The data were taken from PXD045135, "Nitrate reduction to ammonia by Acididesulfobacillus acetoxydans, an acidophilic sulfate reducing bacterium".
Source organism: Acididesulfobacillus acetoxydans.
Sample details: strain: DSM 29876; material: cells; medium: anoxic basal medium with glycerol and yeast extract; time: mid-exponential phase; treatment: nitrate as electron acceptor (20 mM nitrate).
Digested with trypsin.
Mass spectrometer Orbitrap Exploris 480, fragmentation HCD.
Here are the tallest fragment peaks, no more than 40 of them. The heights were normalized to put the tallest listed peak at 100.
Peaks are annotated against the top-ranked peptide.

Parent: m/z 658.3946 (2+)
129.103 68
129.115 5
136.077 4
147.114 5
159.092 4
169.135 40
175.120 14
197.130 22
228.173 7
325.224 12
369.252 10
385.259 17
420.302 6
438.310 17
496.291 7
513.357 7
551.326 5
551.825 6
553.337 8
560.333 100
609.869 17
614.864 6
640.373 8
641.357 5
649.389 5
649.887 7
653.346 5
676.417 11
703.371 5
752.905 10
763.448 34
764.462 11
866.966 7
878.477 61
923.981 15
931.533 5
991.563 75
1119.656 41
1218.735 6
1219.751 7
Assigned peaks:
- 175.12: y1 +R
- 385.26: y3 +PL
- 513.36: y4 +K
- 676.42: y5 +Y
- 763.45: y6 +S
- 878.48: y7 +D
- 991.56: y8 +L
- 496.29: y8++
- 1119.66: y9 +K
- 560.33: y9++
- 1218.74: y10 +V
- 609.87: y10++
- 197.13: b2 +PV
- 325.22: b3 +K
- 438.31: b4 +L
- 553.34: b5 +D
- 640.37: b6 +S
- 931.53: b8 +YK
- 551.33: y9-H2O++
- 551.83: y9-NH3++
- 420.30: b4-H2O
- 169.14: a2
- 649.39: prec-H2O++
- 649.89: prec-NH3++
- 228.17: internal-VK
- 129.12: Imm-R
- 136.08: Imm-Y
Match: PVKLDSYKPLR - 99%
PTMs: none; Chemical formula: C61H102N16O16; Monoisotopic mass: 1314.7660 Da; Cleavages seen: 9 of 10; Protein match: FCD domain protein (DEACI_0522, A0A8S0W1U0); Location: 7-17; Neutral mass: 1314.775 Da; Peptide ends: one end was not made by the enzyme